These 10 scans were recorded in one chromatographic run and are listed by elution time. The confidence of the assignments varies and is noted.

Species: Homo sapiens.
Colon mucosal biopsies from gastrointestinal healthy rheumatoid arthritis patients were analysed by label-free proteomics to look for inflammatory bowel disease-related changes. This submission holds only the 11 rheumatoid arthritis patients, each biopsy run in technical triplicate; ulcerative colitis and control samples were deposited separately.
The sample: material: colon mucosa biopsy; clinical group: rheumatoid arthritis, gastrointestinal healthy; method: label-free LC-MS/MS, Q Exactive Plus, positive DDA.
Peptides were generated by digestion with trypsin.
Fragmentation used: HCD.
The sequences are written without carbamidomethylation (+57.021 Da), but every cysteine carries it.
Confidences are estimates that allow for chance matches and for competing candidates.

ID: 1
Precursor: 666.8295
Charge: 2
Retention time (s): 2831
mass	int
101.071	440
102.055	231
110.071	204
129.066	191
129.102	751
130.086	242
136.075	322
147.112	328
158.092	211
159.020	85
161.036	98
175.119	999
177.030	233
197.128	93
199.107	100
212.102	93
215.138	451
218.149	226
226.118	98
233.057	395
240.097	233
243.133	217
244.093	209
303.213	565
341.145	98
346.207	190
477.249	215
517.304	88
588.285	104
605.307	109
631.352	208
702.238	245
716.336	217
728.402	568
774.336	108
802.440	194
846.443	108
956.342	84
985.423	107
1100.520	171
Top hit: LEQ[+0.9840]DLQQMQAK
Assignment confidence: about even, 50%
Runners-up: LEQDLQQMQAK with an M+1 precursor (about even, 45%)
A deamidated peptide is hard to tell from a heavier isotope of the unmodified one.
Protein match: Nucleoprotein TPR (TPR, P12270)
Ions assigned for the first candidate: y1 at 147.112, y2 at 218.149, y3 at 346.207, y4 at 477.249, y5 at 605.307, y7 at 846.443, b2 at 243.133, y1-H2O at 129.102, y1-NH3 at 130.086, y5-NH3 at 588.285, y6-NH3 at 716.336, a2 at 215.138, Q immonium at 101.071, E immonium at 102.055

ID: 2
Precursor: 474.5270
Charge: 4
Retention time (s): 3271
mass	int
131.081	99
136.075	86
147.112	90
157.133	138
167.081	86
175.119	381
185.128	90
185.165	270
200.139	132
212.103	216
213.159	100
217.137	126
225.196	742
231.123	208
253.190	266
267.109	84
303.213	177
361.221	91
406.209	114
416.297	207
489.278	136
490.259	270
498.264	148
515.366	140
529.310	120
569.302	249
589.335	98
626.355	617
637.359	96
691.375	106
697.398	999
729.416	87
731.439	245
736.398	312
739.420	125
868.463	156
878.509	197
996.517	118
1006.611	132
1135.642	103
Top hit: LPNLGKHEKFSEVLKR
Assignment confidence: almost certain, 99%
Runners-up: none
Formula: C86H143N25O23
Bonds covered: 9 of 15
Protein match: Creatine kinase B-type (CKB, P12277)
Ions assigned: y1 at 175.119, y2 at 303.213, y3 at 416.297, y4 at 515.366, y6 at 731.439, y7 at 878.509, y8 at 1006.611, y9 at 1135.642, y12^2 at 729.416, y3-NH3^2 at 200.139

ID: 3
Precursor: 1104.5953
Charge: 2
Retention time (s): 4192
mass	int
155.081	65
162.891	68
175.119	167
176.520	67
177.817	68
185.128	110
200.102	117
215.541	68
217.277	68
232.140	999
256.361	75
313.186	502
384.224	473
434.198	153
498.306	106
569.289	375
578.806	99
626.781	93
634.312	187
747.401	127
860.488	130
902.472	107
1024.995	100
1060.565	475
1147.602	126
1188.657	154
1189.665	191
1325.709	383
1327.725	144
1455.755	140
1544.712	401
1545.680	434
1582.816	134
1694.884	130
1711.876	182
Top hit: ALQALQQEHKAEIITVSDGR with an M+1 precursor
Assignment confidence: highly likely, 90%
Runners-up: none
Formula: C94H159N29O32
Bonds covered: 13 of 19
Protein match: Vacuolar protein-sorting-associated protein 25 (VPS25, Q9BRG1)
Ions assigned: y1 at 175.119, y2 at 232.140, y4 at 434.198, y6 at 634.312, y7 at 747.401, y8 at 860.488, y10 at 1060.565, y11 at 1188.657, y12 at 1325.709, y14 at 1582.816, b2 at 185.128, b3 at 313.186, b4 at 384.224, int. QA at 200.102, y11 iso1 at 1189.665

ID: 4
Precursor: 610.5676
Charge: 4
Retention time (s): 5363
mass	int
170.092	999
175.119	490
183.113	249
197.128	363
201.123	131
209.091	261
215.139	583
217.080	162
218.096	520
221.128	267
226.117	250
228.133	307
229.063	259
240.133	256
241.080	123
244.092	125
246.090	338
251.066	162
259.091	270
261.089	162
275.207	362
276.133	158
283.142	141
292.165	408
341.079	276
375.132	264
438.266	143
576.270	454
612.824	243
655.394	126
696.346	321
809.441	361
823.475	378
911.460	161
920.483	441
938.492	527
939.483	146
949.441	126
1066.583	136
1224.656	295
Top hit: NMEINKEELLGTKEIEEYKK with an M+1 precursor
Assignment confidence: highly likely, 90%
Runners-up: none
Formula: C106H176N26O37S
Bonds covered: 9 of 19
Protein match: Small ribosomal subunit protein mS35 (MRPS35, P82673)
Ions assigned: y2 at 275.207, y3 at 438.266, y5 at 696.346, y6 at 809.441, y7 at 938.492, y8 at 1066.583, y10 at 1224.656, y10^2 at 612.824, b2 at 246.090, b3 at 375.132, y7-H2O at 920.483, b2-NH3 at 229.063, a2 at 218.096

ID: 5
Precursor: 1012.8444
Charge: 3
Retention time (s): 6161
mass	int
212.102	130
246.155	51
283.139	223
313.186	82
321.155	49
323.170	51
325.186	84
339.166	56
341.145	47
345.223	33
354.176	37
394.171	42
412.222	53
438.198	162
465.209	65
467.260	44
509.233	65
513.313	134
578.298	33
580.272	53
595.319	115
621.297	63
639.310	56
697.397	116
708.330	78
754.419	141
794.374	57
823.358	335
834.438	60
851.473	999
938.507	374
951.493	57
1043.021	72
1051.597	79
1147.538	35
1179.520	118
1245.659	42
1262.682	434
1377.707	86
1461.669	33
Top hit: ALQPGQPGTTPPQDAAQDPNLSPGPSPAVAR with an M+1 precursor
Assignment confidence: highly likely, 90%
Runners-up: none
Formula: C130H207N39O45
Bonds covered: 13 of 30
Protein match: 11-beta-hydroxysteroid dehydrogenase type 2 (HSD11B2, P80365)
Ions assigned: y2 at 246.155, y3 at 345.223, y5 at 513.313, y7 at 697.397, y8 at 754.419, y9 at 851.473, y10 at 938.507, y13 at 1262.682, y14 at 1377.707, y21^2 at 1043.021, b3 at 313.186, b5 at 467.260, b6 at 595.319, b10 at 951.493, y9-NH3 at 834.438, y13-NH3 at 1245.659, b6-NH3 at 578.298, int. PN at 212.102, int. QPG at 283.139, int. PPQ at 323.170, int. PNL at 325.186, int. SPGP at 339.166, int. PQD at 341.145, int. PPQD at 438.198, int. PPQDA at 509.233, int. PPQDAA at 580.272

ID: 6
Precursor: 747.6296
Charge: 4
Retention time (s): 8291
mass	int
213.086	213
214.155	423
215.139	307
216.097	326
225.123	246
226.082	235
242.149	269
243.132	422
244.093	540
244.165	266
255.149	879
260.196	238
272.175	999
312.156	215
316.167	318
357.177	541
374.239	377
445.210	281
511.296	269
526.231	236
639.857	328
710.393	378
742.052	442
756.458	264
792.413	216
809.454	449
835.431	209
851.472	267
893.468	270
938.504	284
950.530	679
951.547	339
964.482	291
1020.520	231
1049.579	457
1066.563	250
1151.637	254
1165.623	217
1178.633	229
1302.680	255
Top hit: WLQDLQEENESLKAHVQEVAQHNLK with an M+1 precursor
Assignment confidence: highly likely, 85%
Runners-up: none
Formula: C130H204N38O43
Bonds covered: 10 of 24
Protein match: Kinectin (KTN1, Q86UP2)
Ions assigned: y2 at 260.196, y3 at 374.239, y4 at 511.296, y6 at 710.393, y7 at 809.454, y8 at 938.504, y9 at 1066.563, y10 at 1165.623, y11 at 1302.680, y15^2 at 851.472, b4-NH3 at 526.231, a2 at 272.175, int. LQD at 357.177
Probably co-isolated: MALEVGDYKINLK, charge 2, m/z 747.41; its peaks: b3 at 316.167, b4 at 445.210, y8 at 950.530, y10 at 1178.633

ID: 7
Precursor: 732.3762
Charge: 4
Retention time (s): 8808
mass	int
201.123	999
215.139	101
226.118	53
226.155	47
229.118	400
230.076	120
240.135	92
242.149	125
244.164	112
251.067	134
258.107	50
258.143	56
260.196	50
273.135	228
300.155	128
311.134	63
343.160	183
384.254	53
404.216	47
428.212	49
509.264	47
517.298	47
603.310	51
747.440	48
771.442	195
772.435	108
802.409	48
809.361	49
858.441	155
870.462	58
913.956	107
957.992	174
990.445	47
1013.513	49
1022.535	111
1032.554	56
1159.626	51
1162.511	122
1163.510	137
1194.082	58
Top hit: DLAQINDLQAQLEEANKEKQELQEK with an M+1 precursor
Assignment confidence: highly likely, 90%
Runners-up: none
Formula: C123H205N35O47
Bonds covered: 8 of 24
Protein match: Unconventional myosin-XVIIIa (MYO18A, Q92614)
Ions assigned: y3 at 404.216, y4 at 517.298, y9 at 1159.626, y14^2 at 858.441, y16^2 at 957.992, b2 at 229.118, b3 at 300.155, b4 at 428.212, y2-H2O at 258.143, y8-H2O at 1013.513, y15-NH3^2 at 913.956, a2 at 201.123, int. ND at 230.076, int. QI at 242.149, int. QE at 258.107, int. IND at 343.160

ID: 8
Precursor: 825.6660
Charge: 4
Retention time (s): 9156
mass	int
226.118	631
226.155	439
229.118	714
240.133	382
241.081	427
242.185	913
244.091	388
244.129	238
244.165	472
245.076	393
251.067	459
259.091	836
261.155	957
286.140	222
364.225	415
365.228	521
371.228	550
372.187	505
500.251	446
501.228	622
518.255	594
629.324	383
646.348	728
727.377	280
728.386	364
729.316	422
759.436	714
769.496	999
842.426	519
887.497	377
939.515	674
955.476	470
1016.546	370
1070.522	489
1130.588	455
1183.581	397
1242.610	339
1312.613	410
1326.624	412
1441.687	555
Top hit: LKEEIDLLNRDLDDIEDENEQLKQENK with an M+1 precursor
Assignment confidence: about even, 60%
Runners-up: LKEEIDLLN[+0.9840]RDLDDIEDENEQLKQENK (less likely, 30%)
Protein match: PRKC apoptosis WT1 regulator protein (PAWR, Q96IZ0)
Ions assigned for the first candidate: y2 at 261.155, y4 at 518.255, y5 at 646.348, y6 at 759.436, y7 at 887.497, y8 at 1016.546, y9 at 1130.588, b2 at 242.185, b3 at 371.228, b6 at 728.386, y2-NH3 at 244.129, y3-H2O at 372.187, y4-H2O at 500.251, y4-NH3 at 501.228, y5-NH3 at 629.324, y10-NH3 at 1242.610, int. ID at 229.118, int. EE-H2O at 241.081, int. EN at 244.091, int. ED at 245.076, int. EE at 259.091

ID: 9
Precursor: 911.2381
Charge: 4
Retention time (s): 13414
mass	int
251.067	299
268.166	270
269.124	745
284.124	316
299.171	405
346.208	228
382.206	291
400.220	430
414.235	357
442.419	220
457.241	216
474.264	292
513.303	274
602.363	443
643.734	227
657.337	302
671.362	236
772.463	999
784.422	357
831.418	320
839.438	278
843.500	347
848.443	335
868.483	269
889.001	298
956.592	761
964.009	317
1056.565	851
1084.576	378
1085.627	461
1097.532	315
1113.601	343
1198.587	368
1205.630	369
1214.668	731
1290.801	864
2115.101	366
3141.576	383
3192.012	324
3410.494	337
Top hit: LTAQVASLTSELTTLNATIQQQDQELAGLKQQAK with an M+1 precursor
Assignment confidence: more likely than not, 80%
Runners-up: LTAQVASLTSELTTLN[+0.9840]ATIQQQDQELAGLKQQAK (less likely, 5%)
Protein match: Nuclear mitotic apparatus protein 1 (NUMA1, Q14980)
Ions assigned for the first candidate: y3 at 346.208, y4 at 474.264, y5 at 602.363, y7 at 772.463, y8 at 843.500, y9 at 956.592, y10 at 1085.627, y17^2 at 964.009, y19^2 at 1056.565, b4 at 414.235, b5 at 513.303, b7 at 671.362, b12 at 1214.668, y4-NH3 at 457.241, y14-NH3^2 at 784.422, y15-NH3^2 at 848.443, y22-NH3^2 at 1205.630, b3-H2O at 268.166, b9-NH3 at 868.483, int. AQV at 299.171, int. TAQV at 400.220

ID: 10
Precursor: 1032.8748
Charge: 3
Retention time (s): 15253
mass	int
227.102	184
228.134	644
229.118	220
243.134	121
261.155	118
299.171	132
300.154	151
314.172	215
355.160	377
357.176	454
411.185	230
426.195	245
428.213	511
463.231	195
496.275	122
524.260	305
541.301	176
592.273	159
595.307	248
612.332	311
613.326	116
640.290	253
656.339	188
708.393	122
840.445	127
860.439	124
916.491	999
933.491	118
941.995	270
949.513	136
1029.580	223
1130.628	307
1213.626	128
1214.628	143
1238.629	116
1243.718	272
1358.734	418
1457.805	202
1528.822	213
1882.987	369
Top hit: NLEALALDLMEPEQAVDLTLPKVEAMNK with an M+1 precursor
Assignment confidence: highly likely, 90%
Runners-up: none
Formula: C135H227N33O45S2
Bonds covered: 17 of 27
Protein match: X-ray repair cross-complementing protein 6 (XRCC6, P12956)
Ions assigned: y2 at 261.155, y4 at 463.231, y5 at 592.273, y8 at 916.491, y9 at 1029.580, y10 at 1130.628, y11 at 1243.718, y12 at 1358.734, y13 at 1457.805, y14 at 1528.822, y17 at 1882.987, y17^2 at 941.995, b2 at 228.134, b3 at 357.176, b4 at 428.213, b5 at 541.301, b6 at 612.332, b8 at 840.445, b11 at 1213.626, y17-NH3^2 at 933.491, b4-NH3 at 411.185, b6-NH3 at 595.307, b7-NH3 at 708.393, int. EP at 227.102, int. LD at 229.118, int. LE at 243.134, int. QAV at 299.171, int. ALD at 300.154, int. LEA at 314.172, int. PEQ at 355.160, int. PEQA at 426.195, int. PEQAVD at 640.290, int. PKVEAM at 656.339, b11 iso1 at 1214.628